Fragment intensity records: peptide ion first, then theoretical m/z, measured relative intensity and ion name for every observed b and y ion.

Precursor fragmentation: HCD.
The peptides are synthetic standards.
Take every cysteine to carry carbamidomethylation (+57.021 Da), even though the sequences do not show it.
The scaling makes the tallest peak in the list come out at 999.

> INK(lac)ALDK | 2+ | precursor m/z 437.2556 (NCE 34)
147.113 261 y1
228.134 136 b2
262.140 465 y2
323.692 15 y5++
375.224 352 y3
380.714 14 y6++
428.250 227 b3
446.261 533 y4
499.287 122 b4
646.377 467 y5
760.420 999 y6

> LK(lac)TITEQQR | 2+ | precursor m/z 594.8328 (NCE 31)
175.119 168 y1
303.178 12 y2
314.207 310 b2
331.167 6 y5++
415.255 141 b3
431.236 59 y3
538.291 25 y8++
560.279 131 y4
661.326 339 y5
774.410 263 y6
875.458 999 y7
1014.547 7 b8
1075.574 28 y8

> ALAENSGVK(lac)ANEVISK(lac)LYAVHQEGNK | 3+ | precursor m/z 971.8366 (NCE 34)
147.113 128 y1
185.128 999 b2
256.166 433 b3
261.156 80 y2
318.177 175 y3
385.208 102 b4
441.725 26 y8++
447.220 214 y4
499.251 33 b5
523.257 63 y9++
575.278 279 y5
628.810 31 b12++
712.337 918 y6
723.373 47 y12++
742.373 37 b8
811.406 277 y7
882.443 542 y8
986.510 45 y17++
1045.506 626 y9
1086.568 61 y18++
1136.103 33 y19++
1158.590 461 y10
1164.613 63 y20++
1256.612 39 b12
1298.666 40 b23++
1355.680 57 b13
1358.706 144 y11
1445.738 533 y12
1558.822 351 y13
1657.891 105 y14
1786.933 32 y15
1900.976 73 y16
1972.013 43 y17

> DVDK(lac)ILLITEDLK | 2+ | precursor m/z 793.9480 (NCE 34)
147.113 145 y1
215.103 272 b2
260.197 317 y2
330.130 99 b3
375.224 165 y3
504.266 152 y4
530.246 494 b4
542.318 94 b9++
605.314 542 y5
643.330 175 b5
718.398 422 y6
756.414 100 b6
831.482 578 y7
869.498 37 b7
944.566 999 y8
1057.650 493 y9
1257.766 79 y10
1372.793 102 y11

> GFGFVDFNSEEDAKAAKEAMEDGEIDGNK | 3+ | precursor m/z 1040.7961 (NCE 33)
147.113 186 y1
205.097 796 b2
262.119 999 b3
409.187 292 b4
508.255 147 b5
623.282 88 b6
675.331 33 y6
770.351 64 b7
772.339 135 b14++
1100.468 37 b10
1137.505 25 b21++
1344.538 95 b12
1415.575 24 b13
1543.670 89 b14

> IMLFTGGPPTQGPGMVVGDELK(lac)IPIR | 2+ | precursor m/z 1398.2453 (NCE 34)
175.119 257 y1
245.132 245 b2
358.216 112 b3
385.256 999 y3
498.340 203 y4
698.456 66 y5
811.540 91 y6
940.583 248 y7
1038.562 473 y19++
1112.631 331 y9
1211.699 252 y10
1310.768 146 y11
1595.883 220 y14
1652.904 372 y15

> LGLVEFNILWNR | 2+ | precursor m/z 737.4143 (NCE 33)
171.113 158 b2
175.119 177 y1
284.197 439 b3
289.162 129 y2
383.265 40 b4
475.241 280 y3
512.308 17 b5
588.325 313 y4
659.376 26 b6
701.409 173 y5
815.452 343 y6
962.521 624 y7
1091.563 999 y8
1190.632 407 y9
1303.716 53 y10
1360.737 104 y11

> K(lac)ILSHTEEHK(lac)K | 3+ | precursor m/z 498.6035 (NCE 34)
147.113 191 y1
307.169 36 y4++
314.207 356 b2
326.195 56 b5++
347.229 505 y2
376.719 58 b6++
422.214 116 y6++
427.292 64 b3
441.240 63 b7++
484.288 251 y3
490.743 662 y7++
514.324 46 b4
534.259 754 y8++
574.291 83 b9++
590.801 999 y9++
613.330 177 y4
647.344 337 y10++
651.382 80 b5
742.373 309 y5
843.421 746 y6
980.480 138 y7
1010.515 64 b8
1067.512 133 y8

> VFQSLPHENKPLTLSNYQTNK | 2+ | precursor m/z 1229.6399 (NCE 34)
147.113 194 y1
247.144 384 b2
261.156 544 y2
362.203 922 y3
375.203 525 b3
462.235 575 b4
490.262 315 y4
653.325 264 y5
767.368 277 y6
854.400 479 y7
938.473 318 b8
942.484 784 y16++
1042.542 204 y18++
1068.532 276 y9
1180.611 435 b10
1181.616 269 y10
1278.669 999 y11
1390.748 216 b12
1406.764 214 y12
1520.807 425 y13
1883.961 304 y16

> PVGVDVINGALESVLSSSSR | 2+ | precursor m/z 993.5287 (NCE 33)
175.119 181 y1
197.128 275 b2
254.150 353 b3
349.183 31 y3
353.218 199 b4
436.215 76 y4
468.245 571 b5
523.247 218 y5
567.314 241 b6
636.331 109 y6
680.398 77 b7
735.400 68 y7
794.441 29 b8
822.432 341 y8
951.474 208 y9
1064.558 308 y10
1135.595 142 y11
1192.617 637 y12
1306.660 999 y13
1419.744 679 y14
1518.812 250 y15
1633.839 324 y16
1732.908 44 y17
1789.929 146 y18

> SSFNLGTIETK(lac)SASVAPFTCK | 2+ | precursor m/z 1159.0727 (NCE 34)
147.113 423 y1
175.071 278 b2
436.183 999 b4
549.267 846 b5

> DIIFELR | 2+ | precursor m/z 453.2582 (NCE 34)
175.119 220 y1
229.118 255 b2
288.203 456 y2
339.203 17 y5++
342.202 19 b3
417.246 202 y3
564.314 819 y4
677.398 999 y5